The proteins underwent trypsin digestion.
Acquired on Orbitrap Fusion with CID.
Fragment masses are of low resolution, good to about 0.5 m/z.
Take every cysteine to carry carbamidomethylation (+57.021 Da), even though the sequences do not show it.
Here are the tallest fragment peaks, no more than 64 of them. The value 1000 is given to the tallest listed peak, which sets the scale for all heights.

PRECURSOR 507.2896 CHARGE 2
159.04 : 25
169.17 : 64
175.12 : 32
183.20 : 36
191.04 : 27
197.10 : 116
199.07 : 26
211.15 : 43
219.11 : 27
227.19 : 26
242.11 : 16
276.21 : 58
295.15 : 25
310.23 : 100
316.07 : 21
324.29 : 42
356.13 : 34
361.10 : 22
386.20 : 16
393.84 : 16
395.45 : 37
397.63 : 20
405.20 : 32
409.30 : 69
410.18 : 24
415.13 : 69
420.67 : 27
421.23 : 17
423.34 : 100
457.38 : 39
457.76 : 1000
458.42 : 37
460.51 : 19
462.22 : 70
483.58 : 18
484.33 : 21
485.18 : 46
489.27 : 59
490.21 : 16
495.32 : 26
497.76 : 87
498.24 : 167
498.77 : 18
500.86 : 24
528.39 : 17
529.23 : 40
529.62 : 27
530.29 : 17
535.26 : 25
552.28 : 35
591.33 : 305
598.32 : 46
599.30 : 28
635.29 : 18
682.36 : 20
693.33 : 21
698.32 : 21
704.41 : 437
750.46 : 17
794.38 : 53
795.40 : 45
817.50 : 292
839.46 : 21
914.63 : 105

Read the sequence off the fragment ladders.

At charge 2+, a precursor m/z of 507.2896 gives a neutral mass of 1012.565 Da.

y series read C-terminus first; origin at water plus a proton (19.018):
y1 175.12: +156.10 = R
y2 361.10: +185.98 = W
y3 462.22: +101.12 = T
y4 591.33: +129.11 = E
y5 704.41: +113.08 = L/I
y6 817.50: +113.09 = L/I
y7 914.63: +97.13 = P
Delta mass, final y ion to intact peptide (MH+): 98.94 = V

In the b series, reading runs from the N-terminus and begins at a proton (1.007):
b2 197.10: +196.09 = a gap (could be P + V, in either order)
b3 310.23: +113.13 = L/I
b4 423.34: +113.11 = L/I
b5 552.28: +128.94 = E
b7 839.46: +287.18 = a gap (could be M + R, or T + W, in either order)
Whole peptide (MH+, less water) minus the last b ion: 156.10 = R

The matched peptide is VPIIETWR, calculated mass 1012.571 Da. These steps cannot tell L from I.

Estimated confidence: 99%
Explained peaks:
mz,ion
159.04,imm(W)
169.17,a2
175.12,y1
197.10,b2
310.23,b3
361.10,y2
409.30,y6^2
423.34,b4
457.76,y7^2
462.22,y3
498.24,p-H2O^2
552.28,b5
591.33,y4
704.41,y5
817.50,y6
839.46,b7
914.63,y7